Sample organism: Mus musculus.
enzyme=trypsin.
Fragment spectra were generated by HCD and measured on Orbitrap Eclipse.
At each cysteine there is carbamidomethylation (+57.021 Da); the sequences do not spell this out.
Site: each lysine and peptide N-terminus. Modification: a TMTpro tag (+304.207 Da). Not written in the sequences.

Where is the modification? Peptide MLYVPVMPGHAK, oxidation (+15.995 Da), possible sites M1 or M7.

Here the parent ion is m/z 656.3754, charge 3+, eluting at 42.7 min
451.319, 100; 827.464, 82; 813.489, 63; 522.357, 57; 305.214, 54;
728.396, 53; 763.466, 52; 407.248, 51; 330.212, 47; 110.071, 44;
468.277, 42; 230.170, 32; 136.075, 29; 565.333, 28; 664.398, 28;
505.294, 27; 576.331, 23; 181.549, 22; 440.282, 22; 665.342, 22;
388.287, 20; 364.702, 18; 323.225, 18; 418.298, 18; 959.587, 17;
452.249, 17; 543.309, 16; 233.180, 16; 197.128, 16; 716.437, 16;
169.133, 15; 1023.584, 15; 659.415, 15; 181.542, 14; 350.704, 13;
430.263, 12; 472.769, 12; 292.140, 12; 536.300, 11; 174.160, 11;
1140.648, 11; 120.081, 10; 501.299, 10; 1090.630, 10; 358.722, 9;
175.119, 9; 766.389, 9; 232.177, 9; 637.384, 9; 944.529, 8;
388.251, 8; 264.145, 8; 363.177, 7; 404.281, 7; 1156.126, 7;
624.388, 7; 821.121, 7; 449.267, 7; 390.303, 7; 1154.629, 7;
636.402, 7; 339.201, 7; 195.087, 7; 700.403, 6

M(+15.99)LYVPVMPGHAK, modified at M1. Compatible with b2 at 565.333, b3 at 728.396 and b4 at 827.464: M1. Not compatible: M7.

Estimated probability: 0.99
Identified fragments:
451.319  y1
522.357  y2
659.415  y3
330.212  y3++
716.437  y4
358.722  y4++
813.489  y5
407.248  y5++
944.529  y6
472.769  y6++
1140.648  y8
452.249  b1
565.333  b2
728.396  b3
827.464  b4
1023.584  b6
1154.629  b7
664.398  b3-CH4SO
763.466  b4-CH4SO
959.587  b6-CH4SO
1090.630  b7-CH4SO
700.403  a3
169.133  internal VP-CO
195.087  internal GH
197.128  internal VP
292.140  internal PGH
363.177  internal PGHA
110.071  Imm-H
136.075  Imm-Y
305.214  tag ion